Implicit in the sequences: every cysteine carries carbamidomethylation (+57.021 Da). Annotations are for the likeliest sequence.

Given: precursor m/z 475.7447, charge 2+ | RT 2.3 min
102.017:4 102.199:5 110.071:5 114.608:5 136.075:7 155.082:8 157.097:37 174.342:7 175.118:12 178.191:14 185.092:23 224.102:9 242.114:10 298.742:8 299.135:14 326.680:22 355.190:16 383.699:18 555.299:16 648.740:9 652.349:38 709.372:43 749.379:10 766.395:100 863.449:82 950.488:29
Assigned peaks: y1+ +R = 175.118; y5+ = 555.299; y6+ +P = 652.349; y6++ = 326.680; y7+ +G = 709.372; y7++ = 355.190; y8+ +G = 766.395; y8++ = 383.699; y9+ +P = 863.449; b2+ +SP = 185.092; b3+ +G = 242.114; b4+ +G = 299.135; b3-H2O+ = 224.102; a2+ = 157.097; int. PG = 155.082; immonium H = 110.071
Sequence: SPGGPGSHVR
Probability correct: 99%
Modifications: none
Chemical formula: C39H63N15O13
Calculated monoisotopic mass: 949.4730 Da
Matched intensity: 82%
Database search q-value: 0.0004
Measured neutral mass: 949.475 Da

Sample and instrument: For digestion, trypsin was used. The mass spectrometer was Orbitrap Fusion Lumos.